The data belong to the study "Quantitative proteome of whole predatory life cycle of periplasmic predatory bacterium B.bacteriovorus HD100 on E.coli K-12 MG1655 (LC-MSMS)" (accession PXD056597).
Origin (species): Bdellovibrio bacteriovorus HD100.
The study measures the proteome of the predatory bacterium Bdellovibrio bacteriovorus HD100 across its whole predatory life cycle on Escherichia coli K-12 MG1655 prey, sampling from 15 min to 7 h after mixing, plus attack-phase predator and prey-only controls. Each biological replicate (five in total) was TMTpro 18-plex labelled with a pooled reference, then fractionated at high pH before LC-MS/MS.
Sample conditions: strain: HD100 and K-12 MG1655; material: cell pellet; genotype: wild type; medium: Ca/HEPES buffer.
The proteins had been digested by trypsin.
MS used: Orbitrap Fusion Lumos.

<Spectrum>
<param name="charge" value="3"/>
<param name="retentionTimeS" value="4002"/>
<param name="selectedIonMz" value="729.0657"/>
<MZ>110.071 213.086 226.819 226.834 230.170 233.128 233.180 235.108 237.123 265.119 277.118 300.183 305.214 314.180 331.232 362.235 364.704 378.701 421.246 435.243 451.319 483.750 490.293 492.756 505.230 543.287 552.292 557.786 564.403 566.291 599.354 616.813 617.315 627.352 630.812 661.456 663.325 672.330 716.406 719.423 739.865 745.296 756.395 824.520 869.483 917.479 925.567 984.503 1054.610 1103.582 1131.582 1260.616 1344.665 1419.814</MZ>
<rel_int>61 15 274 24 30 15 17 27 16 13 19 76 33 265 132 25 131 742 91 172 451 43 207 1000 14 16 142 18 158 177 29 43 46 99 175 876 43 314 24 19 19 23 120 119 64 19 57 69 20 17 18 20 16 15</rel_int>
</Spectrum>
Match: [TMTpro]-GQHEIDFETYPIK[TMTpro], probability 0.99
Mods: a TMTpro tag on the N-terminus and a TMTpro tag on K13 | Elemental formula: C88[13C]14H155N19[15N]4O29 | Error: +1.9 ppm | Intensity explained: 83% | Backbone bonds with an ion: 12 of 12 | Protein: Putative transcriptional regulator (pobR, Q6MJ67) | Organism: Bdellovibrio bacteriovorus | Precursor neutral mass: 2184.175 Da
Fragment annotation: imm H at 110.07, internal TY-CO at 237.12, internal TY at 265.12, internal FE at 277.12, cleaved tag at 305.21, b3++ at 314.18, y3++ at 331.23, b1 at 362.24, b4++ at 378.70, b5++ at 435.24, y1 at 451.32, b6-H2O++ at 483.75, b2 at 490.29, b6++ at 492.76, internal EIDF at 505.23, y2 at 564.40, b7++ at 566.29, a3 at 599.35, b3 at 627.35, b8++ at 630.81, y3 at 661.46, b9-H2O++ at 672.33, b4 at 756.40, y4 at 824.52, b5 at 869.48, y5 at 925.57, b6 at 984.50, y6 at 1054.61, a7 at 1103.58, b7 at 1131.58, b8 at 1260.62